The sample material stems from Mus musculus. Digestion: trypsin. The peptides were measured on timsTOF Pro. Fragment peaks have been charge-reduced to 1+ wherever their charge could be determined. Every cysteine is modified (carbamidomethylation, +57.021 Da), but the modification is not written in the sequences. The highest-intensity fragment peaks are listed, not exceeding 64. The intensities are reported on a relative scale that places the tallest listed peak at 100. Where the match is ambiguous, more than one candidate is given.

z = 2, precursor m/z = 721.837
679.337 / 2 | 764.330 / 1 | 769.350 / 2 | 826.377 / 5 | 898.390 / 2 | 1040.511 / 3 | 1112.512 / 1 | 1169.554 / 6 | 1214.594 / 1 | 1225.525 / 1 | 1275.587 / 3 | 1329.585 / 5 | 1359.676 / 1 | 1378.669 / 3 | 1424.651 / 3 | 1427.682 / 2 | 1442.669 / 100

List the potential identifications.
LCEK[hydroxyisobutyryl]M[Oxidation]AQFDAK
Confidence: 90%
Other possibilities: none

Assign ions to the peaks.
y6 (679.34); y7 (826.38); y8 (1040.51); y9 (1169.55); y10 (1329.59); b5 (764.33); b9 (1225.53); precursor (1442.67)

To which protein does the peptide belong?
Elongation factor 1-gamma (Eef1g, Q9D8N0), residues 209 to 219.

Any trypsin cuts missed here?
No missed cleavages.

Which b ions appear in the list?
b5 and b9.

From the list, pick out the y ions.
y6, y7, y8, y9 and y10.